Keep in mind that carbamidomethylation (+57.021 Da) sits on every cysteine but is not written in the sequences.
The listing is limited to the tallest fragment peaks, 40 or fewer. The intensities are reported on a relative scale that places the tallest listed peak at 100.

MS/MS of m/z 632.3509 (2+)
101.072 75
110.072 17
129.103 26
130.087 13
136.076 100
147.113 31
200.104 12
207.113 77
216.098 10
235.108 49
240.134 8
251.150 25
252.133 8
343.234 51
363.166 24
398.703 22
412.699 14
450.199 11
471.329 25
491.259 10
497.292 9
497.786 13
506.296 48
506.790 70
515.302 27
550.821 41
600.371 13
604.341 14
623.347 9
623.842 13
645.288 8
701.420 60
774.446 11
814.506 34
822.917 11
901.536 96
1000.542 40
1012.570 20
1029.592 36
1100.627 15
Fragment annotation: 101.072 -> Imm-Q, 129.103 -> y1-H2O, 130.087 -> y1-NH3, 136.076 -> Imm-Y, 147.113 -> y1, 200.104 -> int AQ, 207.113 -> a2, 216.098 -> int QS, 235.108 -> b2, 343.234 -> y3, 363.166 -> b3, 450.199 -> b4, 471.329 -> y4, 506.296 -> y9-H2O²⁺, 506.790 -> y9-NH3²⁺, 515.302 -> y9²⁺, 550.821 -> y10²⁺, 600.371 -> y5, 623.347 -> precursor-H2O²⁺, 623.842 -> precursor-NH3²⁺, 701.420 -> y6, 814.506 -> y7, 901.536 -> y8, 1012.570 -> y9-NH3, 1029.592 -> y9, 1100.627 -> y10
Match: YAQSLTEKPVK (secure)
Modifications: none
Monoisotopic mass: 1262.6871 Da
Bonds covered: 9 of 10
Source protein: 5-methyltetrahydropteroyltriglutamate--homocysteine methyltransferase (metE, Q7MZ74)
Protein positions: 542-552
Measured neutral mass: 1262.687 Da
Likely co-fragmented peptide: LHHANNHAPEAVITGASR, 3+, precursor 632.33. Ions: 251.150 -> b2, 491.259 -> y5, 604.341 -> y6, 774.446 -> y8, 1000.542 -> y10

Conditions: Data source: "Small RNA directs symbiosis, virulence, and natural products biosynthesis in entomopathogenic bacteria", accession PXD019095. The biological source of the sample is Photorhabdus laumondii. The sample was digested using trypsin. These spectra were measured on Q Exactive.